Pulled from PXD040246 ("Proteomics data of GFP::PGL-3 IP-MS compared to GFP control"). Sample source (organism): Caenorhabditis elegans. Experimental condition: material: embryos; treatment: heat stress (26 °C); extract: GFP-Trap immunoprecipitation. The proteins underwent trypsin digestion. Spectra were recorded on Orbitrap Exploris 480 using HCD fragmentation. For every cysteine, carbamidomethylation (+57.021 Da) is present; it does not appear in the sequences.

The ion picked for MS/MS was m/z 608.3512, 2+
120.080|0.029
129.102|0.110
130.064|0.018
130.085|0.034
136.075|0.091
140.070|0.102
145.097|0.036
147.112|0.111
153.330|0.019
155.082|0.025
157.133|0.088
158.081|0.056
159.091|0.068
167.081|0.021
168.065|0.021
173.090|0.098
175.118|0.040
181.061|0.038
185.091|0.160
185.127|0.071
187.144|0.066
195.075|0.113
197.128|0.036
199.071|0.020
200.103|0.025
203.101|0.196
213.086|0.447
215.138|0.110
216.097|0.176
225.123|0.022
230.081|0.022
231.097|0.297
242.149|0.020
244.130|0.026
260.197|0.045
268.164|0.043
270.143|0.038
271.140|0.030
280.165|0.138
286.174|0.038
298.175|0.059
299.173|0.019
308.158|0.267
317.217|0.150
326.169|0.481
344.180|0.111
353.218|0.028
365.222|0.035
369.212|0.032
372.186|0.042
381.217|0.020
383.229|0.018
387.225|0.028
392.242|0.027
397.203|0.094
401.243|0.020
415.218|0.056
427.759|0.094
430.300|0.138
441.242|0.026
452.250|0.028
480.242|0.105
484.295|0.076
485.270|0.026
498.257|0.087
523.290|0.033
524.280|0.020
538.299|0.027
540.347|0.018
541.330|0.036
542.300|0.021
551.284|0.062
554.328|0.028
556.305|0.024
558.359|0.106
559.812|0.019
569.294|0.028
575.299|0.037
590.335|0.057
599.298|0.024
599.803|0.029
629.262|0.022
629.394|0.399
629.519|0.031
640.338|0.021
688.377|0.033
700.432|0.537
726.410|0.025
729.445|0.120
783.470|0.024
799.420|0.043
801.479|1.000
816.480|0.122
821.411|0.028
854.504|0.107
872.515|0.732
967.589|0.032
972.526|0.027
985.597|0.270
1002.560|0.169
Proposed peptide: ETLATAAQLGLK (99%)
Elemental formula: C53H94N14O18
Precursor mass error: +0.7 ppm
Matched intensity: 70%
Measured neutral mass: 1214.688 Da
Explained peaks:
* 801.479 = y8
* 872.515 = y9
* 700.432 = y7
* 326.169 = b3-H2O
* 213.086 = b2-H2O
* 629.394 = y6
* 231.097 = b2
* 985.597 = y10
* 203.101 = a2
* 317.217 = y3
* 430.300 = y4
* 344.180 = b3
* 147.112 = y1
* 129.102 = y1-H2O
* 215.138 = TL internal
* 854.504 = y9-H2O
* 558.359 = y5
* 173.090 = AT internal
* 427.759 = y9-H2O²⁺
* 397.203 = b4-H2O
* 157.133 = LA-CO internal
* 498.257 = b5-H2O
* 484.295 = y10-H2O²⁺
* 185.127 = LA internal
* 187.144 = TL-CO internal
* 415.218 = b4
* 260.197 = y2
* 268.164 = TLA-H2O internal
* 372.186 = TAAQ internal
* 286.174 = TLA internal
* 541.330 = y5-NH3
* 145.097 = AT-CO internal
* 197.128 = TL-H2O internal
* 130.085 = y1-NH3
* 967.589 = y10-H2O
* 271.140 = AAQ internal
* 569.294 = b6-H2O
* 387.225 = a4
* 392.242 = y8-H2O²⁺
* 244.130 = ATA internal
* 155.082 = AT-H2O internal
* 200.103 = AQ internal
* 783.470 = y8-H2O
* 401.243 = y8²⁺
* 242.149 = QL internal
* 299.173 = QLG internal